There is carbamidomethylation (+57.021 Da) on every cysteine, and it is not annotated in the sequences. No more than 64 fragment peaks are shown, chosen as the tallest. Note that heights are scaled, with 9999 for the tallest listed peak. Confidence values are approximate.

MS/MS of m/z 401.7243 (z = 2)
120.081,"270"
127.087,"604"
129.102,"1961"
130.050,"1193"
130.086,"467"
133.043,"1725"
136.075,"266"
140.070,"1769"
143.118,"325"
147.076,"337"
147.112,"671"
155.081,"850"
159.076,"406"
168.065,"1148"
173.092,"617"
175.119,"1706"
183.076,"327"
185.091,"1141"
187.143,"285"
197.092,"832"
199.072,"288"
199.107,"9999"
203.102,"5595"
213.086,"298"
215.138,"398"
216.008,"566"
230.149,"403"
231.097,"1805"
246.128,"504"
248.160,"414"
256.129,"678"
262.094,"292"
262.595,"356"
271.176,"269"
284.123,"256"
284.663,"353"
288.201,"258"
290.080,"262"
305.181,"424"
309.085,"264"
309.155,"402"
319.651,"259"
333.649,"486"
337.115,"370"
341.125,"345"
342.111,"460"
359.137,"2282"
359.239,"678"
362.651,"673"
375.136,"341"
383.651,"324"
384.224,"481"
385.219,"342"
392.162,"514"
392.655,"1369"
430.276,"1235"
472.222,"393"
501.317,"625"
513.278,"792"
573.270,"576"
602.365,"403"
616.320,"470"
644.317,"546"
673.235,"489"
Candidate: EATAAALR (confidence 90%)
Modifications: none
Chemical formula: C33H59N11O12
Monoisotopic mass: 801.4345 Da
Precursor error: -0.5 ppm
Matched intensity: 12%
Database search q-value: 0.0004
Cleavage: one end was not made by the enzyme
Order not shown by the fragments: E1-A2
Matched peaks:
- y1, 175.119
- y2, 288.201
- y3, 359.239
- y4, 430.276
- y5, 501.317
- y6, 602.365
- y2-NH3, 271.176
- b2-H2O, 183.076
- b3-H2O, 284.123
- a2, 173.092

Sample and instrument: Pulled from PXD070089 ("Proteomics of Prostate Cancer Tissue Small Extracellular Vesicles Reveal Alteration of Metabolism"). The biological material was derived from Mus musculus. The sample: material: prostate tissue small extracellular vesicles; extract: ultracentrifugation with iodixanol density cushion. The digesting enzyme was trypsin. Precursors were fragmented using HCD; instrument: Q Exactive HF.